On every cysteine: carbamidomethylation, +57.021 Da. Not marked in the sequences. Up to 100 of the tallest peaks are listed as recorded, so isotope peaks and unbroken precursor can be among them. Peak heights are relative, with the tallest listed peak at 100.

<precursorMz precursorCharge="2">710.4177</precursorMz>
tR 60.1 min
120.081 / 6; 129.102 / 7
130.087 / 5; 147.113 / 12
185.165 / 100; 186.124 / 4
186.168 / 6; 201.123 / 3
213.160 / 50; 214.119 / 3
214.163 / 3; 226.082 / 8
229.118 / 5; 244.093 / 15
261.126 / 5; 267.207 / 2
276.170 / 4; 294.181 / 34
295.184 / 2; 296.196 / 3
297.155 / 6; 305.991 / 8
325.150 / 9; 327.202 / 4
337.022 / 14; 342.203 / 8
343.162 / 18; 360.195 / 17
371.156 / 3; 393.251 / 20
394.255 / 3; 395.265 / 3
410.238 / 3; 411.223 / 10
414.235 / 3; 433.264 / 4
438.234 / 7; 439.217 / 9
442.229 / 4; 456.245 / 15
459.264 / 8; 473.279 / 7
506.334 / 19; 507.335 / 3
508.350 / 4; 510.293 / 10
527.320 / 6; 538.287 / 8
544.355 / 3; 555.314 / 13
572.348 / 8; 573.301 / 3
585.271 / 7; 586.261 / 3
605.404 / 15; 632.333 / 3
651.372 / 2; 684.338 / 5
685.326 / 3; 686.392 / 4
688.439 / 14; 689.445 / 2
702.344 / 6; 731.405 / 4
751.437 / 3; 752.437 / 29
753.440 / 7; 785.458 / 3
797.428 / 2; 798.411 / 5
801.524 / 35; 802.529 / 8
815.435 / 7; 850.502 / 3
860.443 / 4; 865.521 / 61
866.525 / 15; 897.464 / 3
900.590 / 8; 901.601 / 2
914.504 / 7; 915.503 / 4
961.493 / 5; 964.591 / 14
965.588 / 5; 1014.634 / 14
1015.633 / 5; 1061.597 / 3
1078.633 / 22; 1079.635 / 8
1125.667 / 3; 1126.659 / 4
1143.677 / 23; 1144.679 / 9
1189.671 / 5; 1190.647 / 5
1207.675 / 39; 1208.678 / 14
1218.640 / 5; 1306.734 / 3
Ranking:
- LVENVIM[Oxidation]VLVFK, probability 0.99
Modifications: oxidation on M7
Formula: C67H114N14O17S
Calculated monoisotopic mass: 1418.8207 Da
Error: +0.1 ppm
Bond coverage: 11 of 11
Protein: XK-related protein 2 (XKRX, Q6PP77)
Species: Homo sapiens
Neutral mass: 1418.821 Da
Ions assigned:
  120.081 imm. F
  129.102 y1-18
  130.087 y1-17
  147.113 y1
  185.165 a2
  186.124 internal NV-28
  186.168 a2 M+1
  201.123 internal VE-28
  213.160 b2
  214.119 internal NV
  214.163 b2 M+1
  226.082 internal EN-18
  229.118 internal VE
  244.093 internal EN
  261.126 internal IM[Oxidation]
  276.170 y2-18
  294.181 y2
  295.184 y2 M+1
  325.150 internal VEN-18
  327.202 internal NVI
  342.203 b3
  343.162 internal VEN
  360.195 internal VIM[Oxidation]
  393.251 y3
  394.255 y3 M+1
  433.264 y7^2
  438.234 b4-18
  439.217 b4-17
  442.229 internal VENV
  456.245 b4
  459.264 internal VIM[Oxidation]V
  473.279 internal IM[Oxidation]VL
  506.334 y4
  507.335 y4 M+1
  527.320 a5
  538.287 b5-17
  555.314 b5
  605.404 y5
  651.372 b6-17
  688.439 y6-64
  689.445 y6-64 M+1
  751.437 b7-64
  752.437 y6
  753.440 y6 M+1
  797.428 b7-18
  798.411 b7-17
  801.524 y7-64
  802.529 y7-64 M+1
  815.435 b7
  850.502 b8-64
  865.521 y7
  866.525 y7 M+1
  900.590 y8-64
  901.601 y8-64 M+1
  914.504 b8
  915.503 b8 M+1
  964.591 y8
  965.588 y8 M+1
  1014.634 y9-64
  1015.633 y9-64 M+1
  1061.597 y9-17
  1078.633 y9
  1079.635 y9 M+1
  1126.659 b10
  1143.677 y10-64
  1144.679 y10-64 M+1
  1189.671 y10-18
  1190.647 y10-17
  1207.675 y10
  1208.678 y10 M+1
  1306.734 y11

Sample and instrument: The sample originates from Homo sapiens. The protease here was trypsin. Fragmentation technique: HCD.